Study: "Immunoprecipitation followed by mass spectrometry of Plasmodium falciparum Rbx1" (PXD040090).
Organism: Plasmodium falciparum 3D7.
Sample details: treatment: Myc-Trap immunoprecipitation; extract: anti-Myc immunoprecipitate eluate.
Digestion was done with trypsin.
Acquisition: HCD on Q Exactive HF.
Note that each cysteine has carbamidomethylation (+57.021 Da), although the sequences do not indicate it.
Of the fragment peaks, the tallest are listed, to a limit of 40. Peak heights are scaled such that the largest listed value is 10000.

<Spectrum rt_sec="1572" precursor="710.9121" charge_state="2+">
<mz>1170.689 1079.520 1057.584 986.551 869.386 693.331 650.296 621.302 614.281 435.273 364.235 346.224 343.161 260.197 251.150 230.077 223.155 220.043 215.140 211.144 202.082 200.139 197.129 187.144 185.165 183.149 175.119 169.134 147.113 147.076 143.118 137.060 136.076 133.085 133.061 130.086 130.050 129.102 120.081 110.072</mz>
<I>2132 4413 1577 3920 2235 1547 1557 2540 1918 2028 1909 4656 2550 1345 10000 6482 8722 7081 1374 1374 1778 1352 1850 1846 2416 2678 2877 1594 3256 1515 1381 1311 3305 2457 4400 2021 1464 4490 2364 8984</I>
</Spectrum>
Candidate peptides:
#1 HLLAPISSNDIIK, high
Cleavages seen: 5 of 12
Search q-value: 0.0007
From protein: Inner membrane complex protein 1f, putative (PF3D7_1351700, A0A5K1K988)
Location: 191-203
Taxon: Plasmodium falciparum
Residues whose order the peaks leave open: H1-L2, P5-I11
Ions assigned:
y1 147.113
y2 260.197
y9 986.551
y10 1057.584
b2 251.150
b3 364.235
b4 435.273
y1-18 129.102
y1-17 130.086
b3-18 346.224
a2 223.155
internal PI-28 183.149
internal SN 202.082
internal PI 211.144
internal ND 230.077
internal NDI 343.161
internal PISSND 614.281
Imm-H 110.072